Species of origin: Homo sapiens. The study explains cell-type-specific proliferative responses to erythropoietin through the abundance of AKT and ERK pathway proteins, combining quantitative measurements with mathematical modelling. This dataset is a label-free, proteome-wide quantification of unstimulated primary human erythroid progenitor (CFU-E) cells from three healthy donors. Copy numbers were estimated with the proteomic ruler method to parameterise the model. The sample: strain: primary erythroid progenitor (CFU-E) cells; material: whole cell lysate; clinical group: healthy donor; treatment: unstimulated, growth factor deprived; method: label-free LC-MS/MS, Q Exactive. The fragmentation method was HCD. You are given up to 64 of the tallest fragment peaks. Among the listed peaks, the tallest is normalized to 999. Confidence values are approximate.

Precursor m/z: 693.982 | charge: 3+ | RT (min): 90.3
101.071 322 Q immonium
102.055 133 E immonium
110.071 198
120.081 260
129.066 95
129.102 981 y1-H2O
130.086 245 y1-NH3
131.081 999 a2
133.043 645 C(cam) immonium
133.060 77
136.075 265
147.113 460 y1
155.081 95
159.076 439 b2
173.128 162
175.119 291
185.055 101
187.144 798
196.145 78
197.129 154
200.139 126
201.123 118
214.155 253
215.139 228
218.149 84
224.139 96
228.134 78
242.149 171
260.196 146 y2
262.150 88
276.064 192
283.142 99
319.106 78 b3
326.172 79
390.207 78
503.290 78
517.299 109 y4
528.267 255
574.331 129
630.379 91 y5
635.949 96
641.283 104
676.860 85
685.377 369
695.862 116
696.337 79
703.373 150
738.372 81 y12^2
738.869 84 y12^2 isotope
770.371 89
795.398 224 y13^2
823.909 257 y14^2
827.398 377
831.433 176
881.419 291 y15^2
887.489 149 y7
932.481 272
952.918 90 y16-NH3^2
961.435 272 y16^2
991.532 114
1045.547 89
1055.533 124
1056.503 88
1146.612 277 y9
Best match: SAC[+57.0215]DGNEEAMKEQLEQLK
Estimated confidence: 0.99
Alternatives: none in contention
Chemical formula: C83H138N24O34S2 | Calculated monoisotopic mass: 2078.9249 Da | Bond coverage: 11 of 17 | Organism: Homo sapiens | Order not shown by the fragments: S1-A2, E7-A9, M10-K11, E12-Q13, E15-Q16
Likely co-fragmented peptide: QLTLTQEALQSR, 2+, precursor 694.38. Ions: y1 175.12, b2 242.15, y2 262.15, y3 390.21, y4 503.29, y5 574.33, y6 703.37, y7 831.43, y8 932.48